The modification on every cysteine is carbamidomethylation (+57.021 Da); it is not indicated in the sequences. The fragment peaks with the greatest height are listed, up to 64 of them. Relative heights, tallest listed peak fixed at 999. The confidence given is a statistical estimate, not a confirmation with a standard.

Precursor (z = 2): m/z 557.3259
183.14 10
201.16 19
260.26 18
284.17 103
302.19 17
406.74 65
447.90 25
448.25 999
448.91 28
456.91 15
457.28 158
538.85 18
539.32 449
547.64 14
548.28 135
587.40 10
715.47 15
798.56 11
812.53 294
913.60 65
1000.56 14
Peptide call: ISTPGAVDLIK (0.99)
Molecular formula: C50H88N12O16 | Calculated mass: 1112.6441 Da | Error: -6.2 ppm | Intensity explained: 76% | Source protein: ATP synthase subunit d, mitochondrial (AB1Y20_010103, A0AB34K7X9) | Organism: Prymnesium parvum | Precursor neutral mass: 1112.637 Da | Residues whose order the peaks leave open: I1-S2, P4-L9, I10-K11
Assigned peaks: 183.14 b2-H2O, 201.16 b2, 260.26 y2, 284.17 b3-H2O, 302.19 b3, 406.74 y8²⁺, 448.25 y9-H2O²⁺, 457.28 y9²⁺, 548.28 precursor-H2O²⁺, 812.53 y8, 913.60 y9

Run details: Organism: Prymnesium parvum. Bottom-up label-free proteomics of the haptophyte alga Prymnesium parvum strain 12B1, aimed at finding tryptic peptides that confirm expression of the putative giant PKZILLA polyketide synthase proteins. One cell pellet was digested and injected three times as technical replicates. Sample conditions: strain: 12B1; material: lyophilized cell pellet; extract: tryptic peptides (urea/SDS lysate). Protease: trypsin. Acquisition details: instrument Orbitrap Fusion, fragmentation CID. Fragment masses are of low resolution, good to about 0.5 m/z.